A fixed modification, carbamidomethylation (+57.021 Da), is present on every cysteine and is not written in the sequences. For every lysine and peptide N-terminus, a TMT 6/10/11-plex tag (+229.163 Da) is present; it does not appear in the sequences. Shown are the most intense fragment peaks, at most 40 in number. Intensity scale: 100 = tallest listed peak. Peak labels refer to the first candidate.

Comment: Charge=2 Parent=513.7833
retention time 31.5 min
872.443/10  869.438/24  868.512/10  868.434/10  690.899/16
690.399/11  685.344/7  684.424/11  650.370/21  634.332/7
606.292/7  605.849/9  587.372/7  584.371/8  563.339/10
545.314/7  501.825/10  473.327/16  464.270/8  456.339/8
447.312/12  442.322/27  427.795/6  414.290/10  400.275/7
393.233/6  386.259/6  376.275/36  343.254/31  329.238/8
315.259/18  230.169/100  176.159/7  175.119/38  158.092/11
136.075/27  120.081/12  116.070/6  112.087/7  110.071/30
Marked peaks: y1+ +R (175.119), y6+ (634.332), b1+ +Y (393.233), b2+ +A (464.270), b3+ +V (563.339), b4+ +S (650.370), y1-NH3+ (158.092), imm(R-NH3) (112.087), imm(Y) (136.075), tag ion (230.169)
Peptide candidates: {"YAVSMAR": "98%"}
Modifications: only the fixed ones
Calculated mass: 1025.5531 Da
Intensity explained: 38%
Bonds covered: 5 of 6
From protein: Plastin-3 (Pls3, Q99K51)
Protein's organism: Mus musculus
Neutral mass: 1025.552 Da

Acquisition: Taxon: Mus musculus. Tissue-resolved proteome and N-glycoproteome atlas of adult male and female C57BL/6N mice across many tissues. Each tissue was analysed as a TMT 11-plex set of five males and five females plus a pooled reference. Experimental condition: strain: C57BL/6N; sex: male and female mixed in TMT set. Protease for the digest: trypsin. The instrument was Orbitrap Exploris 240, and the fragmentation method was HCD.